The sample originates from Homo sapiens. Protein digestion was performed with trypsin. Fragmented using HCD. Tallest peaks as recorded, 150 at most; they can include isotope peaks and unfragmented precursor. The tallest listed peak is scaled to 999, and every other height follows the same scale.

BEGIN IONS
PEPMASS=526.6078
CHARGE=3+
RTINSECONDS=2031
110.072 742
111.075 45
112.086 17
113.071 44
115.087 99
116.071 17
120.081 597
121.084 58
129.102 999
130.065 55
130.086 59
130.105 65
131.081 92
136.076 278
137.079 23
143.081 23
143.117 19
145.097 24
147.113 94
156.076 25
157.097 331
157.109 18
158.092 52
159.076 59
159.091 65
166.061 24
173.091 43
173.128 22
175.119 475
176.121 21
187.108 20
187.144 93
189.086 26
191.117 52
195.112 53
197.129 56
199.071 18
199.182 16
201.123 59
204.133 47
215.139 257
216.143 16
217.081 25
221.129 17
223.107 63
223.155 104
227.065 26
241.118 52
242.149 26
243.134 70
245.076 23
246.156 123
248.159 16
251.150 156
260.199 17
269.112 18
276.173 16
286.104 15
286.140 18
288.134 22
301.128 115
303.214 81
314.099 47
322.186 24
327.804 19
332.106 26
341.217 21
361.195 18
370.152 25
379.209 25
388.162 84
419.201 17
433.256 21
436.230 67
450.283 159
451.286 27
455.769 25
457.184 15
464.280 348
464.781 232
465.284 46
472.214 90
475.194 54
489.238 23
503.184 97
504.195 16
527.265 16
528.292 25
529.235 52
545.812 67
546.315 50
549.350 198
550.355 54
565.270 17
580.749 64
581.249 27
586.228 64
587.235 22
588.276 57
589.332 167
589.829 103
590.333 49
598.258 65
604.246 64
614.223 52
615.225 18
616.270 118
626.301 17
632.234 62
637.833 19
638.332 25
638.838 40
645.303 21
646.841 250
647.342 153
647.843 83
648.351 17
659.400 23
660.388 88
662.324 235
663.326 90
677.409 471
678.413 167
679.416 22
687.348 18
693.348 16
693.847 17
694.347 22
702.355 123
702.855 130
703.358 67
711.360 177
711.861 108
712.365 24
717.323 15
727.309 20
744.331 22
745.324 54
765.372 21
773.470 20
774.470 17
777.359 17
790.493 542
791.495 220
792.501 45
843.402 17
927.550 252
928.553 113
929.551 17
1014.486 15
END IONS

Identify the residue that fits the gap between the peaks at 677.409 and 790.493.
The gap equals 113.084 and corresponds to leucine or isoleucine (L/I), which has a residue mass of 113.084.

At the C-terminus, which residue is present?
The residue is arginine (R).

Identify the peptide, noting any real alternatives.
[Carbamyl]-LEDSYHLQVFKR
P(correct): 99%

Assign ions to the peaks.
* 175.12 = y1
* 303.21 = y2
* 450.28 = y3
* 549.35 = y4
* 677.41 = y5
* 790.49 = y6
* 927.55 = y7
* 464.28 = y7(2+)
* 545.81 = y8(2+)
* 589.33 = y9(2+)
* 646.84 = y10(2+)
* 711.36 = y11(2+)
* 157.10 = b1
* 286.14 = b2
* 702.36 = b11(2+)
* 157.11 = y1-H2O
* 158.09 = y1-NH3
* 433.26 = y3-NH3
* 660.39 = y5-NH3
* 773.47 = y6-NH3
* 455.77 = y7-NH3(2+)
* 637.83 = y10-H2O(2+)
* 638.33 = y10-NH3(2+)
* 702.86 = y11-NH3(2+)
* 693.35 = b11-H2O(2+)
* 129.10 = a1
* 217.08 = ED-CO internal
* 223.16 = HL-CO internal
* 227.07 = ED-H2O internal
* 242.15 = LQ internal
* 245.08 = ED internal
* 251.15 = HL internal
* 276.17 = FK internal
* 301.13 = YH internal
* 314.10 = EDS-H2O internal
* 332.11 = EDS internal
* 341.22 = LQV internal
* 370.15 = SYH-H2O internal
* 379.21 = HLQ internal
* 388.16 = SYH internal
* 110.07 = imm H
* 112.09 = imm R-NH3
* 120.08 = imm F
* 136.08 = imm Y
* 111.08 = imm H 13C
* 121.08 = imm F 13C
* 130.11 = a1 13C
* 137.08 = imm Y 13C
* 176.12 = y1 13C
* 451.29 = y3 13C
* 464.78 = y7(2+) 13C
* 465.28 = y7(2+) 13C2
* 546.32 = y8(2+) 13C
* 550.36 = y4 13C
* 589.83 = y9(2+) 13C
* 590.33 = y9(2+) 13C2
* 647.34 = y10(2+) 13C
* 647.84 = y10(2+) 13C2
* 678.41 = y5 13C
* 679.42 = y5 13C2
* 693.85 = b11-H2O(2+) 13C
* 694.35 = b11-H2O(2+) 13C2
* 703.36 = y11-NH3(2+) 13C
* 711.86 = y11(2+) 13C
* 712.37 = y11(2+) 13C2
* 774.47 = y6-NH3 13C
* 791.50 = y6 13C
* 792.50 = y6 13C2
* 928.55 = y7 13C
* 929.55 = y7 13C2